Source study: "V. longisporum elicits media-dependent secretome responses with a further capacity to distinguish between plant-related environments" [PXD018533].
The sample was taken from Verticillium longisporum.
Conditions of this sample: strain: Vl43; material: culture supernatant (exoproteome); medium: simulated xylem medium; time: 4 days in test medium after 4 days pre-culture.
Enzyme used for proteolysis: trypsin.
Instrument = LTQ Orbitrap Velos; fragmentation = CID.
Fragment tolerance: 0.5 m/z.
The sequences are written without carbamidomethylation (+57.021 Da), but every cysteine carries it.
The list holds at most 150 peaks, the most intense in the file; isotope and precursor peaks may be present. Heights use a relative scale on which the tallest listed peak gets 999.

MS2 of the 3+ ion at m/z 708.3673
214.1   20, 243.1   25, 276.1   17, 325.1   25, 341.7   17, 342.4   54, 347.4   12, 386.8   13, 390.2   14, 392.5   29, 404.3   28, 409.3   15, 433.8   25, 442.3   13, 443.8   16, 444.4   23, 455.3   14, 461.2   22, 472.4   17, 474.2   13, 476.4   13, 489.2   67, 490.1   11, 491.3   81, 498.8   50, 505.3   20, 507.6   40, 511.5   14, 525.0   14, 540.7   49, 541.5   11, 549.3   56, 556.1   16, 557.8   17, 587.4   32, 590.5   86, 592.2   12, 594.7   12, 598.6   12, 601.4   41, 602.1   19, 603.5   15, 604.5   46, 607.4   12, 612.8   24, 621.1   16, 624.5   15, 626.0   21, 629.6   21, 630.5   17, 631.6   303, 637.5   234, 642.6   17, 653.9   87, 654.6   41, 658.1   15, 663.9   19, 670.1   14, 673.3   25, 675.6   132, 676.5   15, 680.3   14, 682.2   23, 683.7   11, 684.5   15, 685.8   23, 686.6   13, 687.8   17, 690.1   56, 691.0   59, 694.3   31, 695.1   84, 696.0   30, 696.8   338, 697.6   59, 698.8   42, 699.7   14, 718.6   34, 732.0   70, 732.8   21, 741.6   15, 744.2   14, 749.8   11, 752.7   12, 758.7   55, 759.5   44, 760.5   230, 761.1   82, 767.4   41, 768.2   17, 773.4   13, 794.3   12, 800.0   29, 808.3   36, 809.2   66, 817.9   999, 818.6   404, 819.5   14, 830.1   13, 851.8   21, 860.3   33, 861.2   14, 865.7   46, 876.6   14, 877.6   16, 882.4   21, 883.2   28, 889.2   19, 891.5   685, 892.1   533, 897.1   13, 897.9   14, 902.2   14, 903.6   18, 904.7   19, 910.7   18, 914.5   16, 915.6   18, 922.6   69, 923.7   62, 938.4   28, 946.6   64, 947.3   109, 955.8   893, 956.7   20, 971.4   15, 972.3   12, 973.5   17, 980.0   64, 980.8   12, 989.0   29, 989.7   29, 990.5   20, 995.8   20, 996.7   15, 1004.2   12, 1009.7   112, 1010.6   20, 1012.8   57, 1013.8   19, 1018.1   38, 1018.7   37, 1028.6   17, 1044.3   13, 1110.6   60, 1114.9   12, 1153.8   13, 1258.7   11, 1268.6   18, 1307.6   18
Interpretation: VNQFN(deam)GRPVTSGFQVSGSIK
Certainty: 0.99
Elemental formula: C93H147N27O30; Theoretical neutral mass: 2122.0807 Da; Error: -0.3 ppm; Bonds covered: 15 of 19; Observed mass: 2122.080 Da; Order not fixed by the main ion series: P8-V9, G17-K20
Assigned peaks: 214.1 (b2), 342.4 (b3), 404.3 (y4), 491.3 (y5), 505.3 (y10++), 590.5 (y6), 601.4 (b11++), 604.5 (b5), 637.5 (y18+++), 653.9 (y13++), 675.6 (y19+++), 695.1 (b13-NH3++), 718.6 (y7), 732.0 (y14++), 760.5 (y15++), 817.9 (y16++), 865.7 (y8), 891.5 (y17++), 922.6 (y9), 955.8 (y18++), 1009.7 (y10), 1010.6 (y10 isotope), 1110.6 (y11)